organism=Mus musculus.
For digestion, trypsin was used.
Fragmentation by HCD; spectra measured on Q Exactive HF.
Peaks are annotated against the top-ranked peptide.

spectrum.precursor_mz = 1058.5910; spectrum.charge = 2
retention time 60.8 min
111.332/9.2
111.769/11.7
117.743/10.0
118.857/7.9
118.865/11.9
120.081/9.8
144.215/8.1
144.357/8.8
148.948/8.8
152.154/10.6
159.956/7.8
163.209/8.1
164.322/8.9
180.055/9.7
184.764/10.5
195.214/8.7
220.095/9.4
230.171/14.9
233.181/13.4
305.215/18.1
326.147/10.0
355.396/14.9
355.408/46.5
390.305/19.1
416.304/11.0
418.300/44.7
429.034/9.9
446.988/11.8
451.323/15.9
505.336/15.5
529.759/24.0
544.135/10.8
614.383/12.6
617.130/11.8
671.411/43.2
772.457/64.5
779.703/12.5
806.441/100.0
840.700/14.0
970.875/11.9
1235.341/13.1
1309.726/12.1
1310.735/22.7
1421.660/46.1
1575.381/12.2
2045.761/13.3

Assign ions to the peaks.
451.323 y1 +K(+304.21) | 614.383 y2 +Y | 671.411 y3 +G | 772.457 y4 +T | 1310.735 y10 | 418.300 b1 +(+304.21)-L | 505.336 b2 +S | 806.441 b4 +WD | 390.305 a1 | 305.215 tag ion

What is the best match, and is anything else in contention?
(+304.21)-LSWDPSPSAVTGYK(+304.21) (secure)

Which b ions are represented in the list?
b1, b2 and b4.

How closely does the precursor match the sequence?
The m/z should be 1058.5822 in theory, so the error is +8.4 ppm.

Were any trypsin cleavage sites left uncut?
There are none.

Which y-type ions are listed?
y1, y2, y3, y4 and y10.